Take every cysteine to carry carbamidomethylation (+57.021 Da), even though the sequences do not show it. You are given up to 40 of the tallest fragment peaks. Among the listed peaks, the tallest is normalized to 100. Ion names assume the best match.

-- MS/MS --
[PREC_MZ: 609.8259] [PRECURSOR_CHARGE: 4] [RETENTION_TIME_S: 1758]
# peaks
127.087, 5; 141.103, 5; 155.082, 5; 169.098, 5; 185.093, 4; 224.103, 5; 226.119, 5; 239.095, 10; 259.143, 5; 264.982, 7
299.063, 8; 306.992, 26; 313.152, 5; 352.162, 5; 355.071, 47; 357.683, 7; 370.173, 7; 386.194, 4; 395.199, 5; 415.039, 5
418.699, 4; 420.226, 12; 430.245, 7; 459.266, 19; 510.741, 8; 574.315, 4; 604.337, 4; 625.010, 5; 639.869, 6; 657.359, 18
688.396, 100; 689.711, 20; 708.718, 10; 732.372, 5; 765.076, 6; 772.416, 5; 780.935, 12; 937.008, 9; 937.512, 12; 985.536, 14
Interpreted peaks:
430.245  y(4)
639.869  y(12)²⁺
688.396  y(13)²⁺ +P
459.266  y(13)³⁺
780.935  y(15)²⁺ +GQ
937.008  y(18)²⁺ +PSQ
625.010  y(18)³⁺
985.536  y(19)²⁺ +P
657.359  y(19)³⁺
689.711  y(20)³⁺ +P
708.718  y(21)³⁺ +G
313.152  b(4)
370.173  b(5) +G
772.416  y(15)-NH3²⁺
224.103  b(3)-H2O
352.162  b(5)-H2O
127.087  internal-GP-CO
141.103  internal-PA-CO
155.082  internal-GP
169.098  internal-PA
185.093  internal-SP
226.119  internal-QP
420.226  internal-PAGPP
937.512  y(18)²⁺+i
Interpretation: GSPAGPPPSQGQPAARPPKEVPASR [90%]
PTMs: none
Molecular formula: C105H170N34O33
Precursor error: +3.1 ppm
Backbone bonds with an ion: 8 of 24
Source protein: Protein cramped-like (CRAMP1, Q96RY5)
Residues whose order the peaks leave open: G1-A4, P8-Q10, G11-Q12, A14-V21, P22-R25

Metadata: Biological source: Homo sapiens. Digestion enzyme: trypsin. Which fragmentation method? HCD.